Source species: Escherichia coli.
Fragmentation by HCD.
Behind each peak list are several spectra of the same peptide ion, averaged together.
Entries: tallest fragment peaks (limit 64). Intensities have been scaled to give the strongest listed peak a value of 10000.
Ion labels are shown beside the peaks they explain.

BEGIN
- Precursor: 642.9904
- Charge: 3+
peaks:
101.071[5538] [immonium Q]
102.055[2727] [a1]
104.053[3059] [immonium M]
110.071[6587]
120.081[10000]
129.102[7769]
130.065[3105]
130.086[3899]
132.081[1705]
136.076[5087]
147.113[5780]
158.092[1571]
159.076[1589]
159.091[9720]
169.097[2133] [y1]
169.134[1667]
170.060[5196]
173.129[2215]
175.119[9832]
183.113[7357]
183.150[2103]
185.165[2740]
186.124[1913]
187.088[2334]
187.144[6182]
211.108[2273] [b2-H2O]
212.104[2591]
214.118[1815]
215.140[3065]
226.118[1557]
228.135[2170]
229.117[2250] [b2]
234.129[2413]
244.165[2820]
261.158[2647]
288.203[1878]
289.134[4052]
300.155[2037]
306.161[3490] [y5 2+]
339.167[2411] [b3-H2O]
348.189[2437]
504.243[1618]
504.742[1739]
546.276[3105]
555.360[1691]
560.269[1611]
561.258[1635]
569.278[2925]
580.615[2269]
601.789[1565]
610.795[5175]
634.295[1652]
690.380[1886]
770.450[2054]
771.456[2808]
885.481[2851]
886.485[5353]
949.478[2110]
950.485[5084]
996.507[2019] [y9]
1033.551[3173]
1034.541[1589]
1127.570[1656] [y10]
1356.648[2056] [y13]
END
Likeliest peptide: EVQTLSAAMANVTQISNK and a sodium ion in place of a proton (+21.982 Da), position not fixed by the fragments [90%]
Protein: Flagellar motor switch protein FliG (fliG, P0ABZ1) | Protein positions: 33-50 | Organism: Escherichia coli